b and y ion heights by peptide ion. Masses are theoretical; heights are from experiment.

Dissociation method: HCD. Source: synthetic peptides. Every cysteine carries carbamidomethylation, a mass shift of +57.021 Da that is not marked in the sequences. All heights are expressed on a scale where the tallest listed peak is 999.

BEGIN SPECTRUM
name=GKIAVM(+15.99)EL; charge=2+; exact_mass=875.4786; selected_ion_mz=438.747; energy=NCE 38
       Peak         m/z  Intensität   Zuordnung
          1     132.102         999          y1
          2     186.124         937          b2
          3     261.145         123          y2
          4     299.208         272          b3
          5     370.245         411          b4
          6     408.180         231          y3
          7     469.313         673          b5
          8     616.349         144          b6
END SPECTRUM

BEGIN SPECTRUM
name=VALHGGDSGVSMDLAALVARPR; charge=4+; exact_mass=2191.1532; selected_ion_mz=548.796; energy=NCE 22
       Peak         m/z  Intensität   Zuordnung
          1     171.113          12          b2
          2     175.119           2          y1
          3     272.172           2          y2
          4     299.693           4        y5++
          5     325.666           4        b7++
          6     356.235           4        y6++
          7     369.182           8        b8++
          8     391.753          27        y7++
          9     397.693          46        b9++
         10     404.901          57      y11+++
         11     421.256           6          b4
         12     427.272         115        y8++
         13     428.273          10          y3
         14     433.912         185      y12+++
         15     447.227          86       b10++
         16     466.934          38      y13+++
         17     478.277           3          b5
         18     483.814         122        y9++
         19     485.942           7      y14+++
         20     490.743         100       b11++
         21     514.952           6      y15+++
         22     535.299           7          b6
         23     541.327         562       y10++
         24     556.264           5       b12++
         25     606.848         285       y11++
         26     613.777          31       b13++
         27     636.995           4      y19+++
         28     650.364         999       y12++
         29     670.319           9       b14++
         30     674.690          33      y20+++
         31     698.369          33      y21+++
         32     699.898          45       y13++
         33     728.409          21       y14++
         34     737.358          20          b8
         35     771.925           6       y15++
         36     794.379         287          b9
         37     893.448         151         b10
         38     980.480          30         b11
END SPECTRUM

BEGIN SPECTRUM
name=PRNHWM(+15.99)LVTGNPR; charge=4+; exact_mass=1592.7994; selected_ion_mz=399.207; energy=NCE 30
       Peak         m/z  Intensität   Zuordnung
          1     136.589          65        y2++
          2     175.119         238          y1
          3     253.135          18        b4++
          4     254.161          34          b2
          5     272.172         516          y2
          6     272.646           7        y5++
          7     280.131          30       b6+++
          8     346.175         237        b5++
          9     368.204          27          b3
         10     384.531          14       b9+++
         11     386.215          93          y3
         12     419.693         999        b6++
         13     443.236         285          y4
         14     476.235         418        b7++
         15     505.263         176          b4
         16     525.769          46        b8++
         17     544.284         330          y5
         18     545.279         101        y9++
         19     604.803          24       b10++
         20     691.342          48          b5
         21     838.378          32          b6
END SPECTRUM

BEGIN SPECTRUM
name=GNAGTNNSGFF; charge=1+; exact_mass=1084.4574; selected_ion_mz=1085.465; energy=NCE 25
       Peak         m/z  Intensität   Zuordnung
          1     401.178         208          b5
          2     515.221         351          b6
          3     571.251         470          y5
          4     629.264         673          b7
          5     685.294         647          y6
          6     716.296         975          b8
          7     773.317         483          b9
          8     786.342         417          y7
          9     843.363         853          y8
         10     914.400         901          y9
         11     920.386         999         b10
END SPECTRUM

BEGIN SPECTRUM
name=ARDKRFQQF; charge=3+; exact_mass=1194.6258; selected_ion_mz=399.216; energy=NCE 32
       Peak         m/z  Intensität   Zuordnung
          1     166.086         546          y1
          2     228.146          69          b2
          3     314.188         244        b5++
          4     343.172         409          b3
          5     387.722         209        b6++
          6     451.751         999        b7++
          7     484.751          87        y7++
          8     515.781         389        b8++
END SPECTRUM

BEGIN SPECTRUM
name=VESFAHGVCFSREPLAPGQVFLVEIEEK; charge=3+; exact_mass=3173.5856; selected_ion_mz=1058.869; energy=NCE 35
       Peak         m/z  Intensität   Zuordnung
          1     147.113         633          y1
          2     229.118         999          b2
          3     276.155         646          y2
          4     316.150         355          b3
          5     405.198         363          y3
          6     518.282         433          y4
          7     647.325         747          y5
          8     671.315         267          b6
          9     728.336         279          b7
         10     746.393         507          y6
         11     802.370         288       b14++
         12     858.912         264       b15++
         13     894.430         742       b16++
         14    1035.497         604       b19++
END SPECTRUM

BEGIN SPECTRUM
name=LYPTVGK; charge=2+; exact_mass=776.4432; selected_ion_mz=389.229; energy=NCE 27
       Peak         m/z  Intensität   Zuordnung
          1     147.113         613          y1
          2     204.134         179          y2
          3     251.155         269        y5++
          4     277.155         163          b2
          5     303.203         166          y3
          6     404.250         123          y4
          7     501.303         999          y5
          8     664.366          94          y6
END SPECTRUM